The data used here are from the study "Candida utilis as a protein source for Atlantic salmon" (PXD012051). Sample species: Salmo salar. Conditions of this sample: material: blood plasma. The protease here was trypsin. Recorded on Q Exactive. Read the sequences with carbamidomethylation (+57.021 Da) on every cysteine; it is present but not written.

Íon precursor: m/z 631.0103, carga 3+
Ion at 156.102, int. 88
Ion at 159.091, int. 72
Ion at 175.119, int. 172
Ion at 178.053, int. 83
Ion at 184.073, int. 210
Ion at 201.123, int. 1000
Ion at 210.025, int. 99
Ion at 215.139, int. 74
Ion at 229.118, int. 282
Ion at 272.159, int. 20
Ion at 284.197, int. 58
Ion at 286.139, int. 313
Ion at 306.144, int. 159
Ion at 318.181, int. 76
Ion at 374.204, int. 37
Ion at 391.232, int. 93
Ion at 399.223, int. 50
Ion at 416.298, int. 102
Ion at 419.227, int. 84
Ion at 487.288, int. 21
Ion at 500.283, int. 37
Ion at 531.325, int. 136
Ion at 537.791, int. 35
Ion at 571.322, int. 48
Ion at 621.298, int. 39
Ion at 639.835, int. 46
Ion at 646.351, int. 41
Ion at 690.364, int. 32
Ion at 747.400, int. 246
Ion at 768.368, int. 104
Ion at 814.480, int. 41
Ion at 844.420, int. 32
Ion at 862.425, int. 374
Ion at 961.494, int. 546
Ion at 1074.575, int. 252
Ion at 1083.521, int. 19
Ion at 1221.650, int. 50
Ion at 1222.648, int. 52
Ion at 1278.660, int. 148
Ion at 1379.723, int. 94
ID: DIGLLTGFIVDTDDLKR
Reliability: 0.99
Elemental formula: C84H139N21O28; Precursor error: -0.4 ppm; Matched intensity: 83%; Backbone bonds with an ion: 14 of 16; Observed mass: 1890.009 Da
Ion assignments:
175.119 y1+
416.298 y3+
531.325 y4+
646.351 y5+
747.400 y6+
374.204 y6++
862.425 y7+
961.494 y8+
1074.575 y9+
537.791 y9++
1221.650 y10+
1278.660 y11+
639.835 y11++
1379.723 y12+
690.364 y12++
229.118 b2+
286.139 b3+
399.223 b4+
844.420 y7-H2O+
201.123 a2+
215.139 int LT
272.159 int LTG
284.197 int IGL
306.144 int TGF
318.181 int GFI
419.227 int LTGF
1222.648 y10+ isotope